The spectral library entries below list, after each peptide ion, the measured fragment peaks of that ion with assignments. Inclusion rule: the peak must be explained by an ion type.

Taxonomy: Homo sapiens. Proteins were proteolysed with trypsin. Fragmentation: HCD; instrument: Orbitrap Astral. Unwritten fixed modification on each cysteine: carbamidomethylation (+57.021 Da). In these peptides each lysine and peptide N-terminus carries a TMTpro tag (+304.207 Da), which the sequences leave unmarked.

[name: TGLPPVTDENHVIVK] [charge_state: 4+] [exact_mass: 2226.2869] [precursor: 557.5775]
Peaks
	(110.071 26) immonium H
	(305.215 6) whole tag
	(451.317 25) y1
	(463.282 48) b2
	(542.246 9) int(PVTDE)
	(548.372 25) a3
	(550.391 26) y2
	(576.367 100) b3
	(629.370 7) y8^2
	(663.474 49) y3
	(671.368 7) y9-NH3^2
	(679.881 12) y9^2
	(743.099 8) prec^3
	(762.546 12) y4
	(777.942 12) y11^2
Certainty: very strong

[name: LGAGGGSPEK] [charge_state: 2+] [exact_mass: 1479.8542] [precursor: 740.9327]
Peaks
	(243.107 16) int(GAGG)
	(305.213 79) whole tag
	(390.305 60) a1
	(418.297 73) b1
	(451.320 95) y1
	(475.319 30) b2
	(518.360 19) a3
	(546.354 51) b3
	(660.398 17) b5
	(677.414 100) y3
	(717.422 25) b6
	(731.925 16) prec-H2O^2
	(804.456 25) b7
	(878.489 18) y6
	(935.512 34) y7
	(1063.577 48) y9
Certainty: very strong